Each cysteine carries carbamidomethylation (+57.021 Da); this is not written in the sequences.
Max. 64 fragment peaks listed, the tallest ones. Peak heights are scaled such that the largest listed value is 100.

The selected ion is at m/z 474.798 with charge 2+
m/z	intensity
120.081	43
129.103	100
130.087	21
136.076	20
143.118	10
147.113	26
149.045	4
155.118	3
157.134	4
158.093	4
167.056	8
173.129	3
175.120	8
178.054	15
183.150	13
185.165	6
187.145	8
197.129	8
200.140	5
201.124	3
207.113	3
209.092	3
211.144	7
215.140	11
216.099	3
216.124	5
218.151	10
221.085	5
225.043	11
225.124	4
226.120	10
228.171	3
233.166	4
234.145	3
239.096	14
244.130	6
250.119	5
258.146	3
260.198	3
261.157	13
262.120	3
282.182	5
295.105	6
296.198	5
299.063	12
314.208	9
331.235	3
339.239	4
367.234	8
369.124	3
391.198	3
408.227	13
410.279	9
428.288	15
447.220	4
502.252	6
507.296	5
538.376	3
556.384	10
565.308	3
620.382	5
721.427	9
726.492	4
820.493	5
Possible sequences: {"KVTLVFNK": 0.99}
Modified residues: none
Elemental formula: C45H77N11O11
Monoisotopic mass: 947.5804 Da
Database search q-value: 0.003
Cleavage: one end was not made by the enzyme
Order taken from the database: none
Peak annotations: y1 (147.113), y2 (261.157), y3 (408.227), y4 (507.296), y5 (620.382), y6 (721.427), y7 (820.493), b2 (228.171), y1-H2O (129.103), y1-NH3 (130.087), y2-NH3 (244.130), y3-NH3 (391.198), b2-NH3 (211.144), internal-VTL-H2O (296.198), internal-VTL (314.208), imm. F (120.081)

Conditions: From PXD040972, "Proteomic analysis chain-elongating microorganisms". Experimental condition: organism: Clostridium kluyveri-dominated enrichment culture; material: cell pellet; medium: mineral medium. Digest: trypsin. Mass spectrometer Q Exactive, fragmentation HCD.